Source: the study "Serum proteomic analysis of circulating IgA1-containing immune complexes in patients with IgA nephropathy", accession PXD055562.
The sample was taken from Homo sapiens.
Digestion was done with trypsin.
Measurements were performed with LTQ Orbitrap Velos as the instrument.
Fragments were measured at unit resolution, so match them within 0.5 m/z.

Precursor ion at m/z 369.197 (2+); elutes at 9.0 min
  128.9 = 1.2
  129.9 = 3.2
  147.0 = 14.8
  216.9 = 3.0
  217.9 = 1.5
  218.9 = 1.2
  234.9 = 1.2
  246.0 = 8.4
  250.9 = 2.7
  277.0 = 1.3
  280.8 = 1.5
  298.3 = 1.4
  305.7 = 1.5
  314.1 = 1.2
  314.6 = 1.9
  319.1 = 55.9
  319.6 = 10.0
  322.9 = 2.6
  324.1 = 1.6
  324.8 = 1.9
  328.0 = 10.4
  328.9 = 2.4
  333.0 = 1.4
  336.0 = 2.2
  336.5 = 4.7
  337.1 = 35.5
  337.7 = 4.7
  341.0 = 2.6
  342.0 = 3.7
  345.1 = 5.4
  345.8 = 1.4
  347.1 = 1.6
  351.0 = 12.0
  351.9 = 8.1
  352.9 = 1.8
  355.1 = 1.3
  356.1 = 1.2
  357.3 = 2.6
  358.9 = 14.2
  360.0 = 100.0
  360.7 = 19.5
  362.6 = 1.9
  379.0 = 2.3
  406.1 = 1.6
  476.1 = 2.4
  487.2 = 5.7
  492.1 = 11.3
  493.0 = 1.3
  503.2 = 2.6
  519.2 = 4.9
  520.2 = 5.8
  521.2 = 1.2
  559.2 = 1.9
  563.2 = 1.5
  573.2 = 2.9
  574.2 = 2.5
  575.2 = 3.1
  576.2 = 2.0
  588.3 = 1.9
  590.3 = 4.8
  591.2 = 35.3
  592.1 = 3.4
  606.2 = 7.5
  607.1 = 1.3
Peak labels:
147.0 y1
319.1 y3
360.0 precursor-18^2+
503.2 y5
520.2 b5
521.2 b5 iso1
573.2 b6-18
591.2 b6
592.1 b6 iso1
ID: YASPTAK, tentative, 40%
Neutral mass: 736.379 Da